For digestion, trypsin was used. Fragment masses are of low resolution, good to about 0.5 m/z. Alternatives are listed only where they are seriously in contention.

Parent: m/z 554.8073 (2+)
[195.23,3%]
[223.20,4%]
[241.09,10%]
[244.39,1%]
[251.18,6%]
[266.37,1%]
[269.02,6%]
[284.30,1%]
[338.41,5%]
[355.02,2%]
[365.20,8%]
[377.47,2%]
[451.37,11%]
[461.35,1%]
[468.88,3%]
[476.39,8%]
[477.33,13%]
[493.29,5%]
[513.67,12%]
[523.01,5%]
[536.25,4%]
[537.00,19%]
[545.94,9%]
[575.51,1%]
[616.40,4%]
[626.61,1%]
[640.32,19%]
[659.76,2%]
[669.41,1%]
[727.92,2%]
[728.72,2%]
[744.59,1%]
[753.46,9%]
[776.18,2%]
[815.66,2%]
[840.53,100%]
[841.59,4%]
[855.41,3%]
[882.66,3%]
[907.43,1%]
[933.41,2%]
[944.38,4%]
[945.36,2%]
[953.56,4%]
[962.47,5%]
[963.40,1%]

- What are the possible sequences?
  * [Acetyl]-LISLFQAM[Oxidation]K	good

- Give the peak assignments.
  241.09 -> a2, 251.18 -> b2-H2O, 365.20 -> y3, 377.47 -> y6++, 451.37 -> b4-H2O, 476.39 -> y4-NH3, 477.33 -> y8++, 493.29 -> y4, 545.94 -> precursor-H2O++, 616.40 -> b5, 640.32 -> y5, 753.46 -> y6, 840.53 -> y7, 841.59 -> y7 isotope, 953.56 -> y8, 962.47 -> b8, 963.40 -> b8 isotope

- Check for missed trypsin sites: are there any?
  Zero missed sites.